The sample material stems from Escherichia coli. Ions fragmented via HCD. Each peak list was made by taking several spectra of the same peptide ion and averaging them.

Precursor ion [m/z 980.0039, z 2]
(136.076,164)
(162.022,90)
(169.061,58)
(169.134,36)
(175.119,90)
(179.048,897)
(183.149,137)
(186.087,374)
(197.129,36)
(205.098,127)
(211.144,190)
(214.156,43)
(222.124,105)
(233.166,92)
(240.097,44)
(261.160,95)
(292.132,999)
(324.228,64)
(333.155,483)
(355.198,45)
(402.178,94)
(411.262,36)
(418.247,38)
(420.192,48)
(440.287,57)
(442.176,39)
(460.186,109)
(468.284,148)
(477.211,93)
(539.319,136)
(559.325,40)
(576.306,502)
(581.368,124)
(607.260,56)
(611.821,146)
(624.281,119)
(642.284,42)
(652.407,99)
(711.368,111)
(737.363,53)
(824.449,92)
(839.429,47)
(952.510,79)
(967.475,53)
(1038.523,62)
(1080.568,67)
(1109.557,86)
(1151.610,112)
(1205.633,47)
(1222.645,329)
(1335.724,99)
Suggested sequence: IPISGIAGDQQAALFGQLC(+57.02)
Confidence: near certain, 99%
Other candidates: none found
Modifications: carbamidomethylation on C19 | Cleavages seen: 16 of 18 | Protein: Glycerol kinase (glpK, P0A6F3) | Position in protein: 238-256 | Order taken from the database: I1-P2, G8-D9
What each peak is: y1 (179.05); a2 (183.15); internal GQ (186.09); internal FG (205.10); b2 (211.14); internal LF-CO (233.17); internal LF (261.16); y2 (292.13); b3 (324.23); internal FGQ (333.16); internal PISG (355.20); y3-H2O (402.18); b4 (411.26); y3 (420.19); a5 (440.29); y4-NH3 (460.19); b5 (468.28); y4 (477.21); internal PISGIA (539.32); b6 (581.37); y5-NH3 (607.26); y5 (624.28); b7 (652.41); y6 (737.36); b9 (824.45); b10 (952.51); b11 (1080.57); b12 (1151.61); b13-NH3 (1205.63); b13 (1222.65); b14 (1335.72)